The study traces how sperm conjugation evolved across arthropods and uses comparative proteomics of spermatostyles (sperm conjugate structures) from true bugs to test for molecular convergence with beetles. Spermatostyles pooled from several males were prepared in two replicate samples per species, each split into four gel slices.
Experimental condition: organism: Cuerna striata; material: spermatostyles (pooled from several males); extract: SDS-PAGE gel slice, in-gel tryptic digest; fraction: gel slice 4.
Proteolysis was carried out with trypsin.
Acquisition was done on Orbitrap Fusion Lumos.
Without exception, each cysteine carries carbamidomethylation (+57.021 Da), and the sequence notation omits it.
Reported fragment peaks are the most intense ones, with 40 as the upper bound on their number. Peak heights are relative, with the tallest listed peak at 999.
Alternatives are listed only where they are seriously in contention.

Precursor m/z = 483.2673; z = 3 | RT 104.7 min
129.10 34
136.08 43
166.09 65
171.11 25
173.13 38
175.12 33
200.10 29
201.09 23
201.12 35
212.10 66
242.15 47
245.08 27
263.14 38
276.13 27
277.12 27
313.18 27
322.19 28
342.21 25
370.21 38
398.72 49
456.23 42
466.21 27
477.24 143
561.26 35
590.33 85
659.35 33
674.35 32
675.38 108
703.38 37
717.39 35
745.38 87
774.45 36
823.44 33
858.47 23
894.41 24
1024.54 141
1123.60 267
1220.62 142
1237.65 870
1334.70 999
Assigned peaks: y1 (175.12); y4 (477.24); y5 (590.33); y7 (774.45); y8++ (456.23); y9 (1024.54); y10 (1123.60); y11 (1237.65); y12 (1334.70); b6 (674.35); b7 (745.38); b8 (858.47); y11-NH3 (1220.62); y12-NH3++ (659.35); a7 (717.39); int LS-CO (173.13); int LS (201.12); int PN (212.10); int PNVID(+21.98) (561.26)
Peptide candidates:
- LPNVIDALLSTNR, carrying a sodium ion in place of a proton (+21.982 Da) at an undetermined site	0.90
Observed mass: 1446.780 Da